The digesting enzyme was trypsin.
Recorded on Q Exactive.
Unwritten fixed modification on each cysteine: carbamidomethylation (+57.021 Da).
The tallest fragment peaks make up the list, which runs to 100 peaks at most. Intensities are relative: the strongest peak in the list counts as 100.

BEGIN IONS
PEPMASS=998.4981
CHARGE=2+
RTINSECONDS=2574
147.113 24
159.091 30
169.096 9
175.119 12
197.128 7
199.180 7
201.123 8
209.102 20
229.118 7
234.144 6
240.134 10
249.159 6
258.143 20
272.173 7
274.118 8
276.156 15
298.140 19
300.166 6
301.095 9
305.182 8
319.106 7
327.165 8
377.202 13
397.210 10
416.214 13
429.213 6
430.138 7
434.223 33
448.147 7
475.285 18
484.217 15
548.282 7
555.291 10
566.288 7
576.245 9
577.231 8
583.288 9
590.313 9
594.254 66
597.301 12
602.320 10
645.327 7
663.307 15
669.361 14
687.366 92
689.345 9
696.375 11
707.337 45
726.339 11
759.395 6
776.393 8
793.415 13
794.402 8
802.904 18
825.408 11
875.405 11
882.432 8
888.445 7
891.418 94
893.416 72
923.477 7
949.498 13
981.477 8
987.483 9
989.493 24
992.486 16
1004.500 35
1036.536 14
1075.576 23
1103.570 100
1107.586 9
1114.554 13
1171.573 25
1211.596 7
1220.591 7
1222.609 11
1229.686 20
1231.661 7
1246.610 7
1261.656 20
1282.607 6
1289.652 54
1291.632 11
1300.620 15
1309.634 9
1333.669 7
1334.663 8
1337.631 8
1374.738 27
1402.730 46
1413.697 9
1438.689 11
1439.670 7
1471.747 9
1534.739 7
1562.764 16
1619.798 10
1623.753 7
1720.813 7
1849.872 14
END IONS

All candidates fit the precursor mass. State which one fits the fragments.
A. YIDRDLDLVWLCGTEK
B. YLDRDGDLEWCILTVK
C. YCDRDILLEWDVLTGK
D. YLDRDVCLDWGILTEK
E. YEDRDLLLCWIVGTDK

Option A.

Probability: 0.99
Fragment ions: y1 (147.113) | y2 (276.156) | y3 (377.202) | y4 (434.223) | y5 (594.254) | y6 (707.337) | y7 (893.416) | y8 (992.486) | y10 (1220.591) | y11 (1333.669) | y13++ (802.904) | b4 (548.282) | b5 (663.307) | b6 (776.393) | b7 (891.418) | b8 (1004.500) | b9 (1103.570) | b10 (1289.652) | b10++ (645.327) | b11 (1402.730) | b12 (1562.764) | b13 (1619.798) | b15 (1849.872) | y2-H2O (258.143) | y4-H2O (416.214) | y5-H2O (576.245) | y5-NH3 (577.231) | y7-H2O (875.405) | b8-NH3 (987.483) | a2 (249.159) | a9 (1075.576) | a10 (1261.656) | a11 (1374.738) | precursor-H2O++ (989.493) | int(ID-CO) (201.123) | int(ID) (229.118) | int(CGT-H2O) (301.095) | int(CGT) (319.106) | int(CGTE) (448.147) | immonium W (159.091) | y11 isotope (1334.663)